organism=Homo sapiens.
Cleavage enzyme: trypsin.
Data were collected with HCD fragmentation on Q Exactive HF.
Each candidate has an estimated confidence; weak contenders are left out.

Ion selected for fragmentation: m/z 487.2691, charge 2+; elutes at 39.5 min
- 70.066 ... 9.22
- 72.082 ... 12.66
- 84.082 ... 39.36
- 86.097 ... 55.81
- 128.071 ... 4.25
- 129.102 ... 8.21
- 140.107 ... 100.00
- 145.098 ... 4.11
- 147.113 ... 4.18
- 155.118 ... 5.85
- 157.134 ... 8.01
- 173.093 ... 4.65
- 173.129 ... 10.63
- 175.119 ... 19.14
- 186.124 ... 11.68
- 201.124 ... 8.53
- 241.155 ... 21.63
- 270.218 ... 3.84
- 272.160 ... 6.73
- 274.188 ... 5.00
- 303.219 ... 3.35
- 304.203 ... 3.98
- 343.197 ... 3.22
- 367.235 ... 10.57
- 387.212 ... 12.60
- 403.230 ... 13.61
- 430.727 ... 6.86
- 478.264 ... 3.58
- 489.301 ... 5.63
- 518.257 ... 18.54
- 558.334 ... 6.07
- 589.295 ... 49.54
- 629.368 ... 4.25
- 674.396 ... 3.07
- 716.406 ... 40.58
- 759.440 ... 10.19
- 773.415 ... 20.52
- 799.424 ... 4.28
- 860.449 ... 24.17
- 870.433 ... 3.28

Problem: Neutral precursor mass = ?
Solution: 972.524 Da, i.e. (m/z − 1.00728) × 2.

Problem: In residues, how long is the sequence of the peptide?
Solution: The peptide is 8 residues long.

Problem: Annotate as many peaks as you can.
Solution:
175.119 y1 +R
403.230 y3 +VE
518.257 y4 +D
589.295 y5 +A
773.415 y6 +K[Propionyl]
387.212 y6++
860.449 y7 +S
430.727 y7++
201.124 b2 +LS
799.424 b7
367.235 b3-H2O
173.129 a2
478.264 precursor-H2O++
272.160 internal SK[Propionyl]
343.197 internal SK[Propionyl]A
72.082 imm. V
86.097 imm. L/I

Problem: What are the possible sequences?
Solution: {"LSK[Propionyl]ADVER": "90%"}

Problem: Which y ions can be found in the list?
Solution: y1, y3, y4, y5, y6 and y7.

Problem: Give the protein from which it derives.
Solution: 26S proteasome non-ATPase regulatory subunit 11 (PSMD11, O00231), residues 356 to 363.

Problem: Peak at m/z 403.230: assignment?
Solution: m/z 403.230, ion y3, the last 3 residues (VER), charge 1+.